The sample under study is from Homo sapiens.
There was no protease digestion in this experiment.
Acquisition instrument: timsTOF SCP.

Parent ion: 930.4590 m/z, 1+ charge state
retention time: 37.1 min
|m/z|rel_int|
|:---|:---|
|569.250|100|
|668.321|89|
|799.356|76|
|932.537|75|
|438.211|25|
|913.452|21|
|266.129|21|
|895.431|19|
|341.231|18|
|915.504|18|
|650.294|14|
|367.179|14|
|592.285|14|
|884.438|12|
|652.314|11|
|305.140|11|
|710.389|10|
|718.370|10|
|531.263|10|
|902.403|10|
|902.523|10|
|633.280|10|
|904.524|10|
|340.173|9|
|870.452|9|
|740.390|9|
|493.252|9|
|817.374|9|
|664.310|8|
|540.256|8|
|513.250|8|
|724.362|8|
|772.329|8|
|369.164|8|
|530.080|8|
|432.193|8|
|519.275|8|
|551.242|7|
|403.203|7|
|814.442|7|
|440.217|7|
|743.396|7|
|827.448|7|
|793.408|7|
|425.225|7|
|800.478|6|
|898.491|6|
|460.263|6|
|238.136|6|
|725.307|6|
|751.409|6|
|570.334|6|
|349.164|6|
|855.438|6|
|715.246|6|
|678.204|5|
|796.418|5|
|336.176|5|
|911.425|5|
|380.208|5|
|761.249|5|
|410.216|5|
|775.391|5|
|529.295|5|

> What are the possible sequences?
* HQTAMVMI: confident, 99%

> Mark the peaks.
493.25 = y4; 793.41 = y7; 266.13 = b2; 367.18 = b3; 438.21 = b4; 569.25 = b5; 668.32 = b6; 799.36 = b7; 775.39 = y7-H2O; 551.24 = b5-H2O; 650.29 = b6-H2O; 238.14 = a2; 410.22 = a4; 913.45 = precursor-NH3; 403.20 = int. TAMV; 432.19 = int. QTAM